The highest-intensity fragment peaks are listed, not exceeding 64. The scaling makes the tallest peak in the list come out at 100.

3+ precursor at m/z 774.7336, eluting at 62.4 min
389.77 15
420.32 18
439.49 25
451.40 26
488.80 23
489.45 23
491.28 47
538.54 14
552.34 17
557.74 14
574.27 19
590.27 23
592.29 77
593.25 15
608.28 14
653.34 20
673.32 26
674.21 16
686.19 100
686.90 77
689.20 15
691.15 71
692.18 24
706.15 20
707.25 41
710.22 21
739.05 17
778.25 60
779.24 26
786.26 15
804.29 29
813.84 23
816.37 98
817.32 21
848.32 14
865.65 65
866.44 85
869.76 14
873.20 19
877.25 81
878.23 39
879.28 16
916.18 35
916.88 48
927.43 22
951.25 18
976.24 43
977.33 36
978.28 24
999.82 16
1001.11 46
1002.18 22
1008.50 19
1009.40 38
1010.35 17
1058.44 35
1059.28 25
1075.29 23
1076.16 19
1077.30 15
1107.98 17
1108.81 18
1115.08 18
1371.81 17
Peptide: (itraq8)-EYLYQLQEFLVTDNSR
Probability correct: 0.99
Could also be: none found
Calculated monoisotopic mass: 2321.1846 Da
Mass error: -2.4 ppm
Backbone bonds with an ion: 7 of 15
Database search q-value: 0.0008
From protein: Serine/threonine-protein phosphatase 4 regulatory subunit 1 (Ppp4r1, Q8VI02)
Order not shown by the fragments: E1-L3, Q5-E8, D13-R16
Fragment assignments: {"491.28": "y4", "592.29": "y5", "691.15": "y6", "804.29": "y7", "951.25": "y8", "710.22": "b3", "873.20": "b4", "686.19": "b8²⁺", "816.37": "b10²⁺", "866.44": "b11²⁺", "916.88": "b12²⁺", "786.26": "y7-H2O", "593.25": "y5 iso1", "692.18": "y6 iso1"}

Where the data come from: Taxonomy: Rattus rattus. The peptides come from proteins digested with trypsin. The measurements used LTQ Orbitrap Velos as the mass spectrometer and CID for fragmentation. Expect fragment mass errors of up to 0.5 m/z.